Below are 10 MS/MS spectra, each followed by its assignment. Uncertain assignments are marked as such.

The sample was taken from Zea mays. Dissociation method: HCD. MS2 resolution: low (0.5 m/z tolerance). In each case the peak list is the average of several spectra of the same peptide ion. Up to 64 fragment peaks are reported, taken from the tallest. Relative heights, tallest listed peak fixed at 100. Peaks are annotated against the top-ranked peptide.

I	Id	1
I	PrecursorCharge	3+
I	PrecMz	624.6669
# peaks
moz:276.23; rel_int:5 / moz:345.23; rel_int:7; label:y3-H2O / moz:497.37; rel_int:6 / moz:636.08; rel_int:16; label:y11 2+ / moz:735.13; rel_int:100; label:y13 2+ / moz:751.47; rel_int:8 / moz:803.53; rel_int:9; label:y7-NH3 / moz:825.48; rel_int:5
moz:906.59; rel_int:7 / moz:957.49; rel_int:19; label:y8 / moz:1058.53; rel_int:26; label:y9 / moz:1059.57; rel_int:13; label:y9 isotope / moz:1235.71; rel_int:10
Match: AGKFPTLVTHQESLESK (90%)
Matched intensity: 82%; Order taken from the database: A1-F4, P5-T6, L7-V8, H10-K17

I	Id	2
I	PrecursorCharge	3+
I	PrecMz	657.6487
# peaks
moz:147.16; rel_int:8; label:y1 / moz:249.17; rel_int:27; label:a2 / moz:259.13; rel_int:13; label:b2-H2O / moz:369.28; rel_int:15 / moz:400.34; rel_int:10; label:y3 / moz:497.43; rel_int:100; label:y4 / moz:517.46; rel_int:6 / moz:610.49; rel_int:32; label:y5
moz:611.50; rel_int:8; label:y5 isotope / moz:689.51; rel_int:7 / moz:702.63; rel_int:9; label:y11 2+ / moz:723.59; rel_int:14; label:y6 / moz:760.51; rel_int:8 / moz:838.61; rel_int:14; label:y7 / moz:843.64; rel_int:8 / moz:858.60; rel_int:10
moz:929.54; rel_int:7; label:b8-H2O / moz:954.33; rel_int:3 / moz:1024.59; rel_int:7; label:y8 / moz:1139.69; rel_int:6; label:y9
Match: EFGSM[Oxidation]YTDWDILPPRK (98%)
Matched intensity: 82%; Order taken from the database: E1-M5, Y6-T7, P14-R15

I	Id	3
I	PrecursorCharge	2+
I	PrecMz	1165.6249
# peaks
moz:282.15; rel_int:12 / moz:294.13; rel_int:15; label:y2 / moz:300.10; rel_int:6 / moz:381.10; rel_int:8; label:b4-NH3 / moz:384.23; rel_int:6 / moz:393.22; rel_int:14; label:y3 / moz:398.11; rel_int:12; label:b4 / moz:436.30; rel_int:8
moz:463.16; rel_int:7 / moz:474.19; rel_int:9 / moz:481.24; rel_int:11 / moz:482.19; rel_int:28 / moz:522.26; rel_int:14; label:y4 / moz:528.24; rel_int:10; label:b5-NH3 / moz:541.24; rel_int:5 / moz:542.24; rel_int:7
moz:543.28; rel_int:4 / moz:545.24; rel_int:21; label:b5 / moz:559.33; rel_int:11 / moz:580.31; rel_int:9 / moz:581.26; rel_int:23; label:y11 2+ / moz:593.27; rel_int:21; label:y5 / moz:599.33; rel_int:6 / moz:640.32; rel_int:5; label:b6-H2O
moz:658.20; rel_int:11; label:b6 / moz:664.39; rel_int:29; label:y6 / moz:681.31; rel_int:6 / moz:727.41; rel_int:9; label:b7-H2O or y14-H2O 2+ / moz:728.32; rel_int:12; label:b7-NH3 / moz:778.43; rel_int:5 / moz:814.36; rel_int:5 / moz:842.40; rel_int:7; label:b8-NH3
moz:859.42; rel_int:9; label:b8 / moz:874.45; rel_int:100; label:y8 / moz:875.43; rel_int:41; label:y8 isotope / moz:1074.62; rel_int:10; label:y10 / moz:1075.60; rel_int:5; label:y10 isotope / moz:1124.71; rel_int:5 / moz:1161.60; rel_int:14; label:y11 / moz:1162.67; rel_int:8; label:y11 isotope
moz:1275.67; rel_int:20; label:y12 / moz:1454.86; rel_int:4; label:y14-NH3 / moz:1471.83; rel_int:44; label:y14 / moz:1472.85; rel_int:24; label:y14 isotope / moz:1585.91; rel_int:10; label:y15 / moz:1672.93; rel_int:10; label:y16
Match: ALVNM[Oxidation]ISNPVNSTVPIAAEVFK (99%)
Matched intensity: 77%; Order taken from the database: A1-N4, P9-V10, T13-V14, P15-I16, F21-K22

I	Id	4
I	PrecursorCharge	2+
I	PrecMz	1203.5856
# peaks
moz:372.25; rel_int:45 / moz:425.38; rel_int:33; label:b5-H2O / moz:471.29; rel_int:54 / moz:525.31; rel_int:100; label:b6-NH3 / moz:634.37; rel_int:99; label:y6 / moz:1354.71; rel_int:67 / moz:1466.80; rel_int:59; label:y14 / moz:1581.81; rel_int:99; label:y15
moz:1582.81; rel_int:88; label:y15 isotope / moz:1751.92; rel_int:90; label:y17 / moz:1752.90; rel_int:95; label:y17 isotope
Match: AAGNEVIGIDLGTTNSC[Carbamidomethyl]VAVMEGK (60%)

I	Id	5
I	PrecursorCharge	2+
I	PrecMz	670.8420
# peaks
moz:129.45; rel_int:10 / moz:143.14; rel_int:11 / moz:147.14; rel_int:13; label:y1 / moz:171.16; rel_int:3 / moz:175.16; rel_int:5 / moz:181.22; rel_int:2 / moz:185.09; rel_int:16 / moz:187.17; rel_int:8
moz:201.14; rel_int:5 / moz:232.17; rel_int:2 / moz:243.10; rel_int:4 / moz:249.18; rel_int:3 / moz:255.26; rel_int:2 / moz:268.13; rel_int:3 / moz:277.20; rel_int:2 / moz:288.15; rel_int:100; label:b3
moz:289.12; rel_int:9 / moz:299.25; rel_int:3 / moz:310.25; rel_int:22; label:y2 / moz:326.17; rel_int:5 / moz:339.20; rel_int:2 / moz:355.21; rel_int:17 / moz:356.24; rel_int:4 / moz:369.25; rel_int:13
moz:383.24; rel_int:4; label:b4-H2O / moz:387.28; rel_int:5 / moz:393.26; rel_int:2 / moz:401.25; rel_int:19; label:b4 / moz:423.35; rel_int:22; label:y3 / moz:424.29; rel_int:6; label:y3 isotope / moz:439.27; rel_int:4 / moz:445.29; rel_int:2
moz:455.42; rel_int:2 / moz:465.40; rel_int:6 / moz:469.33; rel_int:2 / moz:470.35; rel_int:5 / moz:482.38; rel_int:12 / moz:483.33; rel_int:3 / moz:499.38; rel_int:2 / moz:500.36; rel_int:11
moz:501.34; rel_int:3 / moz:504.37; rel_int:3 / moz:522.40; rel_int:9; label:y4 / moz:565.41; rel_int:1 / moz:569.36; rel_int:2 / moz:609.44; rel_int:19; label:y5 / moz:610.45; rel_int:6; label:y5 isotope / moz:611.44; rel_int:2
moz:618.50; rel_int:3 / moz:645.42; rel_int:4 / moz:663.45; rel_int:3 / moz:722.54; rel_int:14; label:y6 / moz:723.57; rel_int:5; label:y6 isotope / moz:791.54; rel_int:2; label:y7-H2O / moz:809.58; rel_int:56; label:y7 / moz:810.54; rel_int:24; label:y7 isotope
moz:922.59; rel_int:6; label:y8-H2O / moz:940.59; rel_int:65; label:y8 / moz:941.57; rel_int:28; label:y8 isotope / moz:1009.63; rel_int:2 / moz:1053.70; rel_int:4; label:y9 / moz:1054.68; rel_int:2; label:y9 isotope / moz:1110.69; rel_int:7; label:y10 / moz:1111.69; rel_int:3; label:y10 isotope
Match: DDGLMSLSVLYK (99%)
Matched intensity: 68%; Order taken from the database: none

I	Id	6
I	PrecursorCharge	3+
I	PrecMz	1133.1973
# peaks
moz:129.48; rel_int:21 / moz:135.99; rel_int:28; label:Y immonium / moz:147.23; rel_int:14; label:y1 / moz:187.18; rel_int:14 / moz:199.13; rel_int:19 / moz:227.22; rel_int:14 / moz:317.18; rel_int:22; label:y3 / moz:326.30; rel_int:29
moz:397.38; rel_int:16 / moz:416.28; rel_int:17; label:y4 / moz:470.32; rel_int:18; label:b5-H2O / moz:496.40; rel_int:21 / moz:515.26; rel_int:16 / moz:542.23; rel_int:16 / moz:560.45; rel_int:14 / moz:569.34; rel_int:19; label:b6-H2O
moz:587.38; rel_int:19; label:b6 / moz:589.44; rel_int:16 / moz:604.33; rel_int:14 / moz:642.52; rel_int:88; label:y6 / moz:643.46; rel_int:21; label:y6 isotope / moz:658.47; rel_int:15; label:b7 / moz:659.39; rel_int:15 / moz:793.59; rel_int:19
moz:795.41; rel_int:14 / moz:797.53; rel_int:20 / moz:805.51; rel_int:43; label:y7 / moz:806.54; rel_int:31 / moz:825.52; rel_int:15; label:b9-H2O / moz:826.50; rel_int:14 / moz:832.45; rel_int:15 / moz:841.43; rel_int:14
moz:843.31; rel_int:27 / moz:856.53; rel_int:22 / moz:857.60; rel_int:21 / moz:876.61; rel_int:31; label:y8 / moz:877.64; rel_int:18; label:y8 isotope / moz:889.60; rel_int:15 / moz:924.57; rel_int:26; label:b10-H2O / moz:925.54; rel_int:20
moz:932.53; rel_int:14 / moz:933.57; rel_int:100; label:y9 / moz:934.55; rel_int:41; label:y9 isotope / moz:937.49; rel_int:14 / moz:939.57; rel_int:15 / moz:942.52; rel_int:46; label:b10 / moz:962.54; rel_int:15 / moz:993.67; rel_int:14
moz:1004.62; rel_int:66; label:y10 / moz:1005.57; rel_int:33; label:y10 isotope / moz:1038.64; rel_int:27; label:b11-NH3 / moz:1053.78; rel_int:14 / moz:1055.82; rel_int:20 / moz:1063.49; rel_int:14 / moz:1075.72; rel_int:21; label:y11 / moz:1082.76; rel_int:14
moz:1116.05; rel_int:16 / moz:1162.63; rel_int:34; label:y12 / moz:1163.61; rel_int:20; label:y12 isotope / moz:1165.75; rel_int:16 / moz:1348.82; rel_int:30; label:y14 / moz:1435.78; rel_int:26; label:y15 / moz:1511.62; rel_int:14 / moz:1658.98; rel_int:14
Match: AEATDVANAVLDGTDC[Carbamidomethyl]VM[Oxidation]LSGESAAGAYPEVAVK (99%)
Matched intensity: 56%; Order taken from the database: A1-V6, N8-V10, L11-L19, G21-E22, P29-E30, A32-V33

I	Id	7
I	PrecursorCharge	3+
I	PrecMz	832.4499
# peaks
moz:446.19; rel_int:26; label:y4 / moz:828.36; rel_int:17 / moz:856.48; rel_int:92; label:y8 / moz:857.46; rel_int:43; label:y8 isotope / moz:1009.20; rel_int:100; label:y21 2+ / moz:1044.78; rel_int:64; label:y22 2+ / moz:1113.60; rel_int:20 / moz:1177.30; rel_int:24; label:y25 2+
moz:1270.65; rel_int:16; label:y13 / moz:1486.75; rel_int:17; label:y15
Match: AAPAPAASTASLESSAAGKPTVLVAEK (60%)

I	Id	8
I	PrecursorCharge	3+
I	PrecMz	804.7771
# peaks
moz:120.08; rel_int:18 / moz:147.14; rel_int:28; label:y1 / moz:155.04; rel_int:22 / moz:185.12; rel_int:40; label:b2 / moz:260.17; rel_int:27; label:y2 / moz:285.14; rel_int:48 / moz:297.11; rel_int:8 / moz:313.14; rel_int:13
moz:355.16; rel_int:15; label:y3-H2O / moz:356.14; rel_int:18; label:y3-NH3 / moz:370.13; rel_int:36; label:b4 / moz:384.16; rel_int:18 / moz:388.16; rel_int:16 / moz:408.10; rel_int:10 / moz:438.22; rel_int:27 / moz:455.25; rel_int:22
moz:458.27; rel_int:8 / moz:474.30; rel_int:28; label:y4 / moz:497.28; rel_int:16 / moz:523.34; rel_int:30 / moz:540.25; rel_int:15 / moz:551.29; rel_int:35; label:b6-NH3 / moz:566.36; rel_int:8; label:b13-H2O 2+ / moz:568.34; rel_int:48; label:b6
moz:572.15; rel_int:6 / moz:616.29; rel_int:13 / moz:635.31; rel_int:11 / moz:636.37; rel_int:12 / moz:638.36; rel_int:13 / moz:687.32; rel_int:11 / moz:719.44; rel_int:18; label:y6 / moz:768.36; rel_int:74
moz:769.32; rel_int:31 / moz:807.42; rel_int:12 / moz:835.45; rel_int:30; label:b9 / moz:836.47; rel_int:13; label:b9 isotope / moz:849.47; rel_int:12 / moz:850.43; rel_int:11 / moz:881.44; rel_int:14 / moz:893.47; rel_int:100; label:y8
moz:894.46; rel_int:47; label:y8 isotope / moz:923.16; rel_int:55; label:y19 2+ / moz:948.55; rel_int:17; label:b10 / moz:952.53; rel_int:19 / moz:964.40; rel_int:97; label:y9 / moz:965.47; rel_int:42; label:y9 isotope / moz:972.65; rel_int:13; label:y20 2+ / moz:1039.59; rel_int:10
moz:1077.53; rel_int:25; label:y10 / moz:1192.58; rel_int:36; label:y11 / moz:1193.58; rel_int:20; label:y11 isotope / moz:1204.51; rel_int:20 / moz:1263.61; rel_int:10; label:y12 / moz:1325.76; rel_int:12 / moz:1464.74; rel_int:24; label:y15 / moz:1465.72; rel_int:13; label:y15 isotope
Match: ALANVVPGLIGGSADLASSNMTLLK (99%)
Matched intensity: 60%; Protein: Transketolase, chloroplastic (Q7SIC9); Order taken from the database: A1-L2, A3-N4, P7-L9, G11-S13, N20-M21, T22-L23

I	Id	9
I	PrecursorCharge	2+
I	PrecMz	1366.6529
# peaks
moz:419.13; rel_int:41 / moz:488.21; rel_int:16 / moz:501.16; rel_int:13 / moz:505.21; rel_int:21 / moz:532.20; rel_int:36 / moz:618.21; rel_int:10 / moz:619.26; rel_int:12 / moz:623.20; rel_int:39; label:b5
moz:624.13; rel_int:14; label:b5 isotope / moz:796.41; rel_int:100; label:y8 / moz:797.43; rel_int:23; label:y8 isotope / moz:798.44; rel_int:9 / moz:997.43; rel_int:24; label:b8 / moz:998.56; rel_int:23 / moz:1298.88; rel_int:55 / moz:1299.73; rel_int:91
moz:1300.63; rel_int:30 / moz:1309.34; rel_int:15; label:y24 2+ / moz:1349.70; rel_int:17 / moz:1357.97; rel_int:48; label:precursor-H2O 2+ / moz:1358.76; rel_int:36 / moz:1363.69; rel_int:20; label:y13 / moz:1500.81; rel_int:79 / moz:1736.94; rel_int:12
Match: DAYC[Carbamidomethyl]LLNFGDSITTDHISPAGSIHK (90%)
Matched intensity: 36%; Order taken from the database: A2-L5, L6-F8, G9-I12, T13-I17, S18-K25

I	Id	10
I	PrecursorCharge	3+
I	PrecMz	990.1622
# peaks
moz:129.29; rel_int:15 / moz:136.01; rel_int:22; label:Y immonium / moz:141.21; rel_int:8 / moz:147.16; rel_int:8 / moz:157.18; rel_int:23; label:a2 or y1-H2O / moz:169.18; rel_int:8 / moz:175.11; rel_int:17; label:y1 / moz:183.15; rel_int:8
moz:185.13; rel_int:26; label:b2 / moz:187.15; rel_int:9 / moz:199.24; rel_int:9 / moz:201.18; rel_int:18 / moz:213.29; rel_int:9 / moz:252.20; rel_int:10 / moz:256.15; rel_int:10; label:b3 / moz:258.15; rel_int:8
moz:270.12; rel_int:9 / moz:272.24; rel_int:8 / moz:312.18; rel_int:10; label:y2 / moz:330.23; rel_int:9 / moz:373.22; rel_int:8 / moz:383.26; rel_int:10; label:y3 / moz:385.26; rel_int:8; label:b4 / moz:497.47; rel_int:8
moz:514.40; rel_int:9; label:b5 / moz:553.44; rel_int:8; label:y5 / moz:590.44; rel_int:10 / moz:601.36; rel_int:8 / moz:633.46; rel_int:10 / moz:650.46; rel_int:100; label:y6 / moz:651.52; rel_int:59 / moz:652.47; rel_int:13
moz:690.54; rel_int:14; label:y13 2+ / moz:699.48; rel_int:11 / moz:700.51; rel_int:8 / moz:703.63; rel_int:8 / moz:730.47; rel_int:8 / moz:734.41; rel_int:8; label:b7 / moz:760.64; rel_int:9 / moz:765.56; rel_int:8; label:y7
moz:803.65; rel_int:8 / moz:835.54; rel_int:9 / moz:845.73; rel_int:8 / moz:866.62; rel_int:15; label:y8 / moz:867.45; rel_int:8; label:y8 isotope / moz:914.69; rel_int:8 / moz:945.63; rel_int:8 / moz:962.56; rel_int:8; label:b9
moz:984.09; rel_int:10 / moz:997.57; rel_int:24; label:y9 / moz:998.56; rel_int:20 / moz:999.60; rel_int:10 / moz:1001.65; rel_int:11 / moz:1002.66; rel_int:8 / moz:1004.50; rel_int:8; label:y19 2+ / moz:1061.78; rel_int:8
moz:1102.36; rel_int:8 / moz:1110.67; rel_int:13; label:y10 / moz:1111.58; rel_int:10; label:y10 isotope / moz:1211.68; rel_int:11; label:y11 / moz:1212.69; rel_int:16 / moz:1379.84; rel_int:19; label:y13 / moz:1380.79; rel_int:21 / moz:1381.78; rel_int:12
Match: ALAEEGYEVVLVNSN[Deamidated]PATIMTDPGLAHR (55%) / ALAEEGYEVVLVN[Deamidated]SNPATIMTDPGLAHR (40%)
The doubt is over which residue is modified.